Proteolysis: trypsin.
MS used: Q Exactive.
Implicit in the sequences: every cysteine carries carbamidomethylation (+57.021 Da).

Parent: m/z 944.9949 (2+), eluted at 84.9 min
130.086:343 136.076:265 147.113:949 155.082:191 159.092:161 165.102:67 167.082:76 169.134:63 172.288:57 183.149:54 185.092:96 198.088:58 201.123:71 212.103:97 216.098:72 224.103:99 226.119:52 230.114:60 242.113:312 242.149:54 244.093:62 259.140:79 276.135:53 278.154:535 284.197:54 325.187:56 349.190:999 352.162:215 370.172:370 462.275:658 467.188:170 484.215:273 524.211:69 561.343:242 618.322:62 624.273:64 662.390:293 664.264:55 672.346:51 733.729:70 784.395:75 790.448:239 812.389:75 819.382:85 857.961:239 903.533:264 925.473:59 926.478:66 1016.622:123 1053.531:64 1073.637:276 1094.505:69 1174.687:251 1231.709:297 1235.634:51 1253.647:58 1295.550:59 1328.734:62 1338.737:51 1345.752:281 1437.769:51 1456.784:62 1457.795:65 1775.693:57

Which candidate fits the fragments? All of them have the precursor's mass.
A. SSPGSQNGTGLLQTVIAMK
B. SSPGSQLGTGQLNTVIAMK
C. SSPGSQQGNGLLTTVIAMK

Option A.

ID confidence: 99%
Annotated peaks: y1-NH3 (130.09) | y1 (147.11) | int. PG (155.08) | int. SP-H2O (167.08) | int. SP (185.09) | int. SQ-H2O (198.09) | int. TV (201.12) | int. QT-H2O (212.10) | int. SQ (216.10) | int. SPG-H2O (224.10) | int. QT (230.11) | int. SPG (242.11) | int. LQ (242.15) | y2 (278.15) | int. GLL (284.20) | y3 (349.19) | int. PGSQ (370.17) | y4 (462.28) | int. PGSQN (484.22) | y5 (561.34) | y6 (662.39) | y7 (790.45) | y17^2 (857.96) | y8 (903.53) | y9 (1016.62) | y10 (1073.64) | y11 (1174.69) | y12 (1231.71) | y13-NH3 (1328.73) | y13 (1345.75) | y14-NH3 (1456.78) | y14-NH3 M+1 (1457.80)